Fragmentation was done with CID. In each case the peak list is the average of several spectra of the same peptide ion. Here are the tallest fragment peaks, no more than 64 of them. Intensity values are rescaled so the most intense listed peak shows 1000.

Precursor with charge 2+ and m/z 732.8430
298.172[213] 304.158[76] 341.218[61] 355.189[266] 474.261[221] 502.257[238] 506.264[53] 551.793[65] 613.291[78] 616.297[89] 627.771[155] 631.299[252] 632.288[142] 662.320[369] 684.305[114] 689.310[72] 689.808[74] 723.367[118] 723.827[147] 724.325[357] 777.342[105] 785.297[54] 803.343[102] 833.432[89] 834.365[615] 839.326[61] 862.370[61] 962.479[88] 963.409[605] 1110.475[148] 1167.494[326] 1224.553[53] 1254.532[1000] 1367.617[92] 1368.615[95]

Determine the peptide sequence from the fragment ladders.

Precursor m/z 732.8430, charge 2+, neutral mass 1463.671 Da.

y fragments, read from the C-terminus, starting with one water and one proton (19.018):
y2 304.158: +285.140 = a mass that would fit E + R, or V + W
y 662.320: +358.162 = a stretch of undetermined residues
y 777.342: +115.022 = D
y 834.365: +57.023 = G
y 963.409: +129.044 = E
y 1110.475: +147.066 = F
y 1167.494: +57.019 = G
y 1254.532: +87.038 = S
y 1367.617: +113.085 = L/I
Difference between MH+ and the last y ion: 97.06 = P

b series, N-terminal residue first, counted from a proton (1.007):
b 298.172: +297.165 = a stretch of undetermined residues
b 355.189: +57.017 = G
b 502.257: +147.068 = F
b 631.299: +129.042 = E
b 803.343: +172.044 = a mass that would fit D + G

Combined: PLSGFEGD<gap 358.162><gap 285.140>. These steps give only the mass of each gap. L stands for leucine or isoleucine, which have the same mass.

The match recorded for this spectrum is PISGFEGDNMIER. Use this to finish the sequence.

Gap 358.162 -> NMI (358.167)
Gap 285.140 -> ER (285.144)
Its calculated mass is 1463.671 Da, and the precursor gives 1463.671.

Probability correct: 99%
Peak labels: 304.158 -> y2+ +ER, 662.320 -> y5+ +NMI, 777.342 -> y6+ +D, 834.365 -> y7+ +G, 963.409 -> y8+ +E, 1110.475 -> y9+ +F, 1167.494 -> y10+ +G, 1254.532 -> y11+ +S, 627.771 -> y11++, 1367.617 -> y12+ +I, 684.305 -> y12++, 298.172 -> b3+ +PIS, 355.189 -> b4+ +G, 502.257 -> b5+ +F, 631.299 -> b6+ +E, 803.343 -> b8+ +GD, 613.291 -> b6-H2O+, 474.261 -> a5+, 723.827 -> precursor-H2O++, 724.325 -> precursor-NH3++, 1368.615 -> y12+ 13C